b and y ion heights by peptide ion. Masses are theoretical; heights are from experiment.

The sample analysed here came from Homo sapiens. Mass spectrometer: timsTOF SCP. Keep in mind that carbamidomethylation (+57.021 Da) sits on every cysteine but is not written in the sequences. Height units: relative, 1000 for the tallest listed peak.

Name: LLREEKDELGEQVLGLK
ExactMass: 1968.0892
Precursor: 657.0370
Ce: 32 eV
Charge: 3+
peak_mz: [260.197,317.218,383.277,422.250,430.302,442.745,507.267,512.319,529.371,543.314,563.809,592.320,641.362,656.841,657.429,664.875,729.396,786.472,843.493,855.457,884.484,956.578,1085.620]
height: [490,648,538,662,138,1000,593,669,552,689,814,828,745,241,662,365,710,579,228,462,248,338,455]
ann: ["y_2","y_3","b_3","y_8^2+","y_4","b_7^2+","b_8^2+","b_4","y_5","y_10^2+","b_9^2+","b_10^2+","b_5","b_11^2+","y_6","y_12^2+","y_13^2+","y_7","y_8","b_15^2+","b_7","y_9","y_10"]

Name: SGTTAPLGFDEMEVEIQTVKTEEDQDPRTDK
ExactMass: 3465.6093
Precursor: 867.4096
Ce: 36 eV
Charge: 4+
peak_mz: [347.156,363.187,418.193,430.217,515.246,616.341,628.330,685.352,731.344,780.879,947.447,951.974,1016.495,1130.551,1260.592,1333.587,1336.573]
height: [512,208,1000,702,470,649,131,202,238,857,524,470,542,458,810,548,428]
ann: ["b_4","y_3","b_5","y_7^2+","b_6","y_5","b_7","b_8","y_12^2+","y_13^2+","b_10","y_16^2+","y_17^2+","y_19^2+","y_21^2+","y_11","b_13"]

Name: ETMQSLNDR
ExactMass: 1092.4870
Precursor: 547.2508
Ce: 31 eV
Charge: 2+
peak_mz: [290.146,404.189,517.273,604.305,732.363,863.404]
height: [517,510,636,483,1000,331]
ann: ["y_2","y_3","y_4","y_5","y_6","y_7"]

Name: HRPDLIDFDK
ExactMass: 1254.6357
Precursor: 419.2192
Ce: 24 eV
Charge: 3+
peak_mz: [253.627,262.140,294.167,310.169,319.163,409.208,424.225,497.759,506.247,524.235,555.272,559.796,619.331,637.319,732.415,750.403,847.442,865.430]
height: [607,393,542,696,196,554,935,482,518,577,679,607,1000,702,226,447,196,250]
ann: ["b_4^2+","y_2","b_2","b_5^2+","y_5^2+","y_3","b_7^2+","b_8^2+","b_4","y_4","b_9^2+","y_9^2+","b_5","y_5","b_6","y_6","b_7","y_7"]

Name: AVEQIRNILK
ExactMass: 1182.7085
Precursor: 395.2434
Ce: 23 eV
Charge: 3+
peak_mz: [442.787,507.309,541.298,556.843,756.509,811.442,884.568]
height: [1000,520,708,866,693,291,677]
ann: ["y_7^2+","y_8^2+","b_5","y_9^2+","y_6","b_7","y_7"]